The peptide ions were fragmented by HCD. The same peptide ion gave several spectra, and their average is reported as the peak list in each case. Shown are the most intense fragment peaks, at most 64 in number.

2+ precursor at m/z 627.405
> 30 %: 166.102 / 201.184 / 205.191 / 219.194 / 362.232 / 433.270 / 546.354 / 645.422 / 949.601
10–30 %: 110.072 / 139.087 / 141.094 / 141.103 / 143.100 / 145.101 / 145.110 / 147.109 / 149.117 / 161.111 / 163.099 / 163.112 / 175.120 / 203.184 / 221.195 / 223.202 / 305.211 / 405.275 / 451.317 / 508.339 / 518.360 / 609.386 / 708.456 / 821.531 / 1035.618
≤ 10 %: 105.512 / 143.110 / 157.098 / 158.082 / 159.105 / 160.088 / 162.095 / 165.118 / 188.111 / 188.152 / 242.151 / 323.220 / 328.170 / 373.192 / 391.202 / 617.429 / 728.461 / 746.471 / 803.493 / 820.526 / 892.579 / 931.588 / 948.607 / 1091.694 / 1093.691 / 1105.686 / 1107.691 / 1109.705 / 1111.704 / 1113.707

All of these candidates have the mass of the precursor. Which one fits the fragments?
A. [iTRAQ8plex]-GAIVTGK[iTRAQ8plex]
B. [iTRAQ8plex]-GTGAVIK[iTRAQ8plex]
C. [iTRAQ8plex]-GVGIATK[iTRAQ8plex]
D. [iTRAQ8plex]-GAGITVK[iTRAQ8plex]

Which one? A, [iTRAQ8plex]-GAIVTGK[iTRAQ8plex].

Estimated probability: 99%
Marked peaks:
- 433.27: b2
- 546.35: b3
- 362.23: b1
- 645.42: b4
- 609.39: y3
- 405.28: a2
- 708.46: y4
- 508.34: y2
- 305.21: whole tag
- 518.36: a3
- 451.32: y1
- 821.53: y5
- 746.47: b5
- 892.58: y6
- 728.46: b5-18
- 803.49: b6
- 617.43: a4